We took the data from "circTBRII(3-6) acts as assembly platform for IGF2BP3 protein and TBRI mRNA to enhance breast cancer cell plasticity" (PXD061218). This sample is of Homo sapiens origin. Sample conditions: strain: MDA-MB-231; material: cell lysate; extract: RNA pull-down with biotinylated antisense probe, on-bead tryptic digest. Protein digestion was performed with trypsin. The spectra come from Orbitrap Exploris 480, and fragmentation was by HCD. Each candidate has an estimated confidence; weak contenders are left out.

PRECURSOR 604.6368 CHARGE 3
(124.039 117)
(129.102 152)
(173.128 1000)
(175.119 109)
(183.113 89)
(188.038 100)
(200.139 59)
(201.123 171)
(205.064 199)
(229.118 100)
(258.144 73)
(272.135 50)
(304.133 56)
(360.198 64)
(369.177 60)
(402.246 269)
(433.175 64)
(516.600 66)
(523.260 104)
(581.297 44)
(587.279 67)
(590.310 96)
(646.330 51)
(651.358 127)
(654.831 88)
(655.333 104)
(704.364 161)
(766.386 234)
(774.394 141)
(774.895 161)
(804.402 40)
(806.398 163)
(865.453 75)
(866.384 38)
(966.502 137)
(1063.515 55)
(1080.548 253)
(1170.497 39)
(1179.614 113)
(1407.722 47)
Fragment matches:
y1 +R: 175.119
y3 +QG: 360.198
y4 +Y: 523.260
y5 +K: 651.358
y6 +D: 766.386
y7 +V: 865.453
y8 +T: 966.502
y9 +N: 1080.548
y10 +V: 1179.614
y10^2: 590.310
y11^2 +E: 654.831
y12 +V: 1407.722
y12^2: 704.364
y14^2 +GM[Oxidation]: 806.398
b2 +SI: 201.123
b3 +G: 258.144
y9-17: 1063.515
y14-64^2: 774.394
b2-18: 183.113
a2: 173.128
internal GM[Oxidation]: 205.064
internal VE: 229.118
internal GM[Oxidation]V: 304.133
internal GM[Oxidation]VE: 433.175
y11^2 iso1: 655.333
y14-64^2 iso1: 774.895
What it could be: {"SIGM[Oxidation]VEVNTVDKYQGR": "almost certain, 99%"}
Modifications: oxidation on M4
Formula: C76H126N22O27S
Intensity explained: 78%
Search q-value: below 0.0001
Protein: DNA replication ATP-dependent helicase/nuclease DNA2 (DNA2, P51530)
Taxon: Homo sapiens
Precursor neutral mass: 1810.889 Da
Order taken from the database: S1-I2, Q14-G15